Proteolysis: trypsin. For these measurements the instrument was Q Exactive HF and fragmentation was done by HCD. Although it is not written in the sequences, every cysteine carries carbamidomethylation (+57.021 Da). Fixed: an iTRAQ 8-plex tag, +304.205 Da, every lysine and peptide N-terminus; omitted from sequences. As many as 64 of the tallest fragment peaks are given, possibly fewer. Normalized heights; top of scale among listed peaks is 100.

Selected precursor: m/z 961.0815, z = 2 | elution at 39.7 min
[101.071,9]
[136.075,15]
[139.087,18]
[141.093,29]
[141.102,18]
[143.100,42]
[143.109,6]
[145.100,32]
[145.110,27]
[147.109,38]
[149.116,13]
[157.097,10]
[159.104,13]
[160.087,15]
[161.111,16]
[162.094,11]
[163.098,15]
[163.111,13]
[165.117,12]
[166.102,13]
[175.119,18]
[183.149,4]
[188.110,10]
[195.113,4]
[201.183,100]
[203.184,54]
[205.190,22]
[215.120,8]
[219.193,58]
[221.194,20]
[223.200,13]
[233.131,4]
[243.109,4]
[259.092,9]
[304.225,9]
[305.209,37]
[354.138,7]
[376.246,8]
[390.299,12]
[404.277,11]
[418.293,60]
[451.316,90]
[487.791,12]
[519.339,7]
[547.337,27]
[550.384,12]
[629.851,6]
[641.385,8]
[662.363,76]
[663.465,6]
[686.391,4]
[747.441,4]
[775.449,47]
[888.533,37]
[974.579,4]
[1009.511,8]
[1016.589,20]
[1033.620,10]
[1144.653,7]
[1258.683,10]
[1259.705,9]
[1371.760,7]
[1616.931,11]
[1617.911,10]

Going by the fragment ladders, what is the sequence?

Precursor: m/z 961.0815; charge: 2+; neutral mass: 1920.148 Da.

y-ion series, C-terminus onward, starting at 19.018 (water plus a proton):
y1 451.316: +432.298 = K(+304.21)
y2 550.384: +99.068 = V
y3 663.465: +113.081 = L/I
y? 1033.620: +370.155 = an unread stretch
Remaining mass between the last y ion and MH+: 887.54 = an unread stretch

b-ion series, N-terminus onward, starting at 1.007 (a proton):
b1 418.293: +417.286 = L/I with the terminal +304.21
b2 547.337: +129.044 = E
b3 662.363: +115.026 = D
b4 775.449: +113.086 = L/I
b5 888.533: +113.084 = L/I
b6 1016.589: +128.056 = Q
b7 1144.653: +128.064 = Q
b8 1258.683: +114.030 = N
b9 1371.760: +113.077 = L/I
Interval from the last b ion to the full peptide (MH+ less H2O): 531.39 = a gap (could be K(+304.21) + V, in either order)

The peptide that matches is LEDIIQQNLVK, with a calculated mass of 1920.151 Da. The ladders do not distinguish L from I.

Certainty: 99%
Annotation:
  101.071 Imm-Q
  305.209 intact tag
  390.299 a(1)
  418.293 b(1)
  451.316 y(1)
  519.339 a(2)
  547.337 b(2)
  550.384 y(2)
  662.363 b(3)
  663.465 y(3)
  775.449 b(4)
  888.533 b(5)
  1016.589 b(6)
  1033.620 y(6)
  1144.653 b(7)
  1258.683 b(8)
  1371.760 b(9)